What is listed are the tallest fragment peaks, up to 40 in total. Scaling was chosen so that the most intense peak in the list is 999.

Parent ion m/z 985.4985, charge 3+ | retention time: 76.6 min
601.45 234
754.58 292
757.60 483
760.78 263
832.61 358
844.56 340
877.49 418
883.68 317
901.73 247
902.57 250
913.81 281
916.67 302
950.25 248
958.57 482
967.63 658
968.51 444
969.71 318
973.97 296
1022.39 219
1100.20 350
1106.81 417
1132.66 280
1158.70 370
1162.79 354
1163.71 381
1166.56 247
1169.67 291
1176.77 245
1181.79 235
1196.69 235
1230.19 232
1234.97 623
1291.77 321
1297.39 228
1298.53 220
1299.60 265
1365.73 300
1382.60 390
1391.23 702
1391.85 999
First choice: LYDATEALVTVEEGVMAGGFGSGVLEALR [very likely, 90%]
Chemical formula: C130H208N32O44S | Mass error: -0.2 ppm | Share of listed intensity explained: 26% | Bond coverage: 8 of 28 | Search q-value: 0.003 | Order not fixed by the main ion series: L1-L8, V9-V11, G14-A17, G18-F20, G23-V24, L25-R29
Fragment matches: 601.45 y(5) | 757.60 y(7) | 760.78 y(16)^2 | 844.56 y(8) | 877.49 b(8) | 901.73 y(9) | 916.67 b(18)-H2O^2 | 958.57 b(9)-H2O | 1158.70 b(11)-H2O | 1162.79 y(12) | 1176.77 b(11)

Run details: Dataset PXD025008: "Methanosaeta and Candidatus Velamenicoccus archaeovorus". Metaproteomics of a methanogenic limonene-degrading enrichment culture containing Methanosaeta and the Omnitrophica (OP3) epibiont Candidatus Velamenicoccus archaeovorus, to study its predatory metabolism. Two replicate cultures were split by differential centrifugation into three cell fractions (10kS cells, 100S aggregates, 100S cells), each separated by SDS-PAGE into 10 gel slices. Sample conditions: run type: fraction series; organism: Methanosaeta and Candidatus Velamenicoccus archaeovorus (enrichment culture); material: cells; medium: methanogenic medium with limonene as carbon source; extract: 10 000 S pellet (10kS cells); fraction: gel slice 04. Cleaved with trypsin. The peptide ions were fragmented by CID; the mass spectrometer was LTQ Orbitrap Velos. Fragment m/z values are accurate only to about 0.5.